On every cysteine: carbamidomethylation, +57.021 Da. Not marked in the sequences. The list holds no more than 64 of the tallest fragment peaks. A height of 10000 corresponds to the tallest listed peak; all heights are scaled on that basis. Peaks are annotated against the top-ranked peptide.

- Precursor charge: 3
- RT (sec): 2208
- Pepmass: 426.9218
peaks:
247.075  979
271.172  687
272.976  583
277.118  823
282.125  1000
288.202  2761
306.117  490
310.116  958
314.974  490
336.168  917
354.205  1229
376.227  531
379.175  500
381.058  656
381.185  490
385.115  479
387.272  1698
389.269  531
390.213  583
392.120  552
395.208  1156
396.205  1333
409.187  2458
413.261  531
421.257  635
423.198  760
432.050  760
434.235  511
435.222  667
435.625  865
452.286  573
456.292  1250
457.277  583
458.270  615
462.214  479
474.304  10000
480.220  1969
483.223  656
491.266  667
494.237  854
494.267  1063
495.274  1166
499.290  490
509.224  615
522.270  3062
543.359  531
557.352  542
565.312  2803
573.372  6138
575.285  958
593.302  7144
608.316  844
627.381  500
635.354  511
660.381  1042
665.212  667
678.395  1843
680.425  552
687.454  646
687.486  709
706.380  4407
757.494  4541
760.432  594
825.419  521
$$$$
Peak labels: 288.20 y2 +LR; 387.27 y3 +V; 474.30 y4 +S; 573.37 y5 +V; 757.49 y7 +AL; 423.20 b4; 522.27 b5 +V; 593.30 b6 +A; 706.38 b7 +L; 271.17 y2-NH3; 456.29 y4-H2O; 457.28 y4-NH3; 575.29 b6-H2O; 565.31 a6; 678.40 a7; 310.12 internal GDH; 421.26 internal HVAL
Top hit: LGDHVALVSVLR
Est. probability: 99%
Elemental formula: C57H99N17O16 | Calculated mass: 1277.7456 Da | Bonds covered: 7 of 11 | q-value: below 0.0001 | Protein: AlphaE superfamily protein (CCNA_01673, A0A0H3C9Z8) | Position in protein: 186-197 | Protein's organism: Caulobacter vibrioides | Neutral mass: 1277.744 Da | Order not fixed by the main ion series: L1-H4, L11-R12

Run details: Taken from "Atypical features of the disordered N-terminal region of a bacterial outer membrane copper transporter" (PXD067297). Sample from Caulobacter vibrioides NA1000. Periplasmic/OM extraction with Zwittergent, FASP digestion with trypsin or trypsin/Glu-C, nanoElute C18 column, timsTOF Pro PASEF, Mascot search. Recorded for this sample: strain: NA1000; medium: PYE. The sample was digested using trypsin. Analysis was carried out on timsTOF Pro.